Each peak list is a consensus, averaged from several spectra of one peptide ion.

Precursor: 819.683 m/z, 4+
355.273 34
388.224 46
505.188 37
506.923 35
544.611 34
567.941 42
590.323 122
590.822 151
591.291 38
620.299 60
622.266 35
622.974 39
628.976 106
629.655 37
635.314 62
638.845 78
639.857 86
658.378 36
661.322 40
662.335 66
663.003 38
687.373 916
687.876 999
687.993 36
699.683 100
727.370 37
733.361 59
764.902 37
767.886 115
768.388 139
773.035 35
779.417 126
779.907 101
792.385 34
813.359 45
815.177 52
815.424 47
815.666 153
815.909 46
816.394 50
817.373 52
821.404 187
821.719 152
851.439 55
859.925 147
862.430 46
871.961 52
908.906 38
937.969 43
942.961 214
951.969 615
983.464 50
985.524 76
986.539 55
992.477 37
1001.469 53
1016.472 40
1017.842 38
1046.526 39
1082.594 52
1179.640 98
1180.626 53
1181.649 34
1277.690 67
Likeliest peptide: ILKPDRPAAEADADAPSPSPPPPPMVLLGGGGGK
Posterior probability: 90%
Alternatives: none
Modified residues: none; Elemental formula: C145H235N39O45S; Intensity explained: 69%; Bond coverage: 10 of 33; Order not shown by the fragments: I1-A11, D12-A15, P18-S19, P24-V26, L27-K34
Marked peaks:
* 687.876 = y15++ iso1
* 687.373 = y15++
* 951.969 = b19++
* 942.961 = b19-H2O++
* 815.666 = precursor-NH3++++ iso1
* 590.822 = y13++ iso1
* 859.925 = b17++
* 768.388 = b15++ iso1
* 779.417 = y17++
* 590.323 = y13++
* 767.886 = b15++
* 779.907 = y17++ iso1
* 699.683 = b21+++
* 1179.640 = y13
* 638.845 = y14++
* 985.524 = y11
* 986.539 = y11 iso1
* 1180.626 = y13 iso1
* 1082.594 = y12
* 815.177 = precursor-H2O++++
* 815.424 = precursor-NH3++++
* 388.224 = b11+++
* 815.909 = precursor-NH3++++ iso2
* 658.378 = y8
* 544.611 = b16+++
* 1181.649 = y13 iso2

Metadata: Material from Zea mays was analysed. The data were collected using CID fragmentation.